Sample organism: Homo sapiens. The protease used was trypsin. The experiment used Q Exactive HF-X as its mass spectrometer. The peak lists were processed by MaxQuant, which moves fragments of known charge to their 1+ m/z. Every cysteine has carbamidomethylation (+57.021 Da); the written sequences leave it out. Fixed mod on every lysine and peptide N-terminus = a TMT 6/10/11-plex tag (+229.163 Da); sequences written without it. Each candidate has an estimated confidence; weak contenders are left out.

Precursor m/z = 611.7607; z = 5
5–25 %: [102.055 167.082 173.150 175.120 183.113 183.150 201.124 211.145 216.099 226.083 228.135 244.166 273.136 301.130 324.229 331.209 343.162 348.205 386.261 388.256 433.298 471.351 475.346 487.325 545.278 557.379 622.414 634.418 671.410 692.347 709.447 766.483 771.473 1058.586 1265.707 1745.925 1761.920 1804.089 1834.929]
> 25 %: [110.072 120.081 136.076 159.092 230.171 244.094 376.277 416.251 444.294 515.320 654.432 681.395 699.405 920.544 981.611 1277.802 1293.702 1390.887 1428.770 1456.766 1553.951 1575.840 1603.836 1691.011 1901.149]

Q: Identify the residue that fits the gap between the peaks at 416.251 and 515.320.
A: The peaks are 99.069 apart, matching valine (V) with residue mass 99.068.

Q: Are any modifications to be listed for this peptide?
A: No, none.

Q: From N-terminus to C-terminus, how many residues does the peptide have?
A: Length: 20 residues.

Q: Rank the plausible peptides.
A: WVPSLNEVPLHYLKPNSFVK - near certain

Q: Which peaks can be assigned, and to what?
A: y1+ 376.28 | y2+ 475.35 | y3+ 622.41 | y4+ 709.45 | y6+ 920.54 | y7+ 1277.80 | y8+ 1390.89 | y9+ 1553.95 | y10+ 1691.01 | y11+ 1804.09 | y12+ 1901.15 | b1+ 416.25 | b2+ 515.32 | b4+ 699.41 | b4-H2O+ 681.40 | a1+ 388.26 | a2+ 487.33 | a4+ 671.41 | int SL-H2O 183.11 | int PL-CO 183.15 | int SL 201.12 | int PL 211.15 | int NE-CO 216.10 | int NE-H2O 226.08 | int LN 228.14 | int NE 244.09 | int HY-CO 273.14 | int HY 301.13 | int NEV 343.16 | int PLH 348.21 | int LK 471.35 | int PNSFV 545.28 | int YLK 634.42 | int HYLK 771.47 | int PLHYLK 981.61 | Imm-E 102.06 | Imm-H 110.07 | Imm-F 120.08 | Imm-Y 136.08 | Imm-W 159.09 | cleaved tag 230.17

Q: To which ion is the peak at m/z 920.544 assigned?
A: That's y6+ at m/z 920.544, in other words the last 6 residues (PNSFVK), charge 1+.

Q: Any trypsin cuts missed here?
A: No missed sites.